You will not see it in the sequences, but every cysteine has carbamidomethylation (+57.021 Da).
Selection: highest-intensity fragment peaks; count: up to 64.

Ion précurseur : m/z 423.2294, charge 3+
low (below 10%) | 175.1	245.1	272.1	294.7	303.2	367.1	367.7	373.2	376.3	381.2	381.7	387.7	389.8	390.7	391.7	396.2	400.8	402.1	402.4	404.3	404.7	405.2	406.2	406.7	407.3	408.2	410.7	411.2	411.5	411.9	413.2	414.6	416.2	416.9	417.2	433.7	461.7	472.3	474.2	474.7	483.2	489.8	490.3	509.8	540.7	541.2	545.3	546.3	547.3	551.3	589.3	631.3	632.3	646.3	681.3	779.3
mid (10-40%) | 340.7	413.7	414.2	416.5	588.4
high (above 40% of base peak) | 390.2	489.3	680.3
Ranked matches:
* HVVTNEVSVQR | near certain
Modified residues: none
Chemical formula: C53H90N18O18
Precursor error: -1.3 ppm
Share of listed intensity explained: 59%
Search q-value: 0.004
Precursor neutral mass: 1266.666 Da
Interpreted peaks: 175.1 is y1, 303.2 is y2, 489.3 is y4, 588.4 is y5, 294.7 is y5^2+, 416.5 is y7^2+, 551.3 is b5, 680.3 is b6, 340.7 is b6^2+, 779.3 is b7, 390.2 is b7^2+, 433.7 is b8^2+, 483.2 is b9^2+, 417.2 is p-H2O^3+, 589.3 is y5 M+1, 681.3 is b6 M+1

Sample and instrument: enzyme=trypsin. The fragment scans are low resolution (about ±0.5 m/z).